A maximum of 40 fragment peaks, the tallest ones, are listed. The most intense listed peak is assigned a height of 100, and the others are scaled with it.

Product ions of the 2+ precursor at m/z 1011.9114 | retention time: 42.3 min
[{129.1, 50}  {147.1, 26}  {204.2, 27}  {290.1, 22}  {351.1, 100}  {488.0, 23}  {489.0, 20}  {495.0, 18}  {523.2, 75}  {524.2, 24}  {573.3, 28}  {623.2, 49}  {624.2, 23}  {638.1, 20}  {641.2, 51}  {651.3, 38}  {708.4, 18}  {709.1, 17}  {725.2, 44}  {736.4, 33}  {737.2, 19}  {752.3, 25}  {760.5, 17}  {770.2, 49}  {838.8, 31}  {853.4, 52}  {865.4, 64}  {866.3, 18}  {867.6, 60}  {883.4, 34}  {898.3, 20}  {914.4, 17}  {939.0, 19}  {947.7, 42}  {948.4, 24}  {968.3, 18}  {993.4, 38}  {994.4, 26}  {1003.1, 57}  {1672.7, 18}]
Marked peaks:
| m/z | ion |
|---|---|
| 147.1 | y1 +K |
| 204.2 | y2 +G |
| 351.1 | y3 +F |
| 523.2 | y5 +GD |
| 638.1 | y6 +D |
| 725.2 | y7 +S |
| 853.4 | y8 +K |
| 968.3 | y9 +D |
| 651.3 | y12²⁺ +GFK |
| 838.8 | y15²⁺ +C(cam)ES |
| 867.6 | y16²⁺ +G |
| 947.7 | y17²⁺ +C(cam) |
| 290.1 | b2 +EC(cam) |
| 1672.7 | b15 |
| 129.1 | y1-H2O |
| 708.4 | y7-NH3 |
| 752.3 | a7 |
| 1003.1 | prec-H2O²⁺ |
| 524.2 | y5 13C |
Peptide: EC(cam)GC(cam)ESGFKDKSDGDFGK
Certainty: high
Runners-up: none found
PTMs: carbamidomethylation on C2 and carbamidomethylation on C4 | Molecular formula: C82H123N23O33S2 | Intensity explained: 55% | Bond coverage: 12 of 17 | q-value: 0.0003 | Precursor neutral mass: 2021.808 Da | Stretches of unproven order: C4-S6, G7-K9, G14-D15

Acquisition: Proteolysis was carried out with trypsin. Fragmentation = HCD. Expect fragment mass errors of up to 0.5 m/z.